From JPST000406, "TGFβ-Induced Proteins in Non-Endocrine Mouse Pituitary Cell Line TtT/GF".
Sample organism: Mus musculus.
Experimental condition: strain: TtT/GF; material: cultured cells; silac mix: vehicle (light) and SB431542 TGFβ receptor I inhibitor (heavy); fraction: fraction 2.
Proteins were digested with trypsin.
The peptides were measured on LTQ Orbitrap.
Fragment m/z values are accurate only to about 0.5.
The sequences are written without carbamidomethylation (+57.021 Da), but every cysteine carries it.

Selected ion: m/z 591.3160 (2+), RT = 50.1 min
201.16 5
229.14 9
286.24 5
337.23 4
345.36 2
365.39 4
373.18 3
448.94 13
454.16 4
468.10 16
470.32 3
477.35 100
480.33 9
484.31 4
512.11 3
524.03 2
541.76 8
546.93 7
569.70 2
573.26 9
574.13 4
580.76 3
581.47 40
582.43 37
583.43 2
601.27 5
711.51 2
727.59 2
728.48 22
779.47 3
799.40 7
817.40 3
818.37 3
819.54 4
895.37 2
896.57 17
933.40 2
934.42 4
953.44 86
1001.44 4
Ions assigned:
a2	201.16
b2	229.14
b3	286.24
y8²⁺	448.94
b5	454.16
y9²⁺	477.35
y4	480.33
y10²⁺	541.76
a6	573.26
y5	581.47
b6	601.27
y6-NH3	711.51
y6	728.48
b8	817.40
y8	896.57
y9	953.44
b10	1001.44
Interpretation: VEGPAFTDAIR[Label:13C(6)] - 0.99
Chemical formula: C46[13C]6H82N14O17 | Precursor mass error: -0.8 ppm | Intensity explained: 73% | Source protein: Protein Niban 2 (Niban2, Q8R1F1) | Protein positions: 204-214 | Organism: Mus musculus | Residues the ladder does not order: P4-A5, A9-I10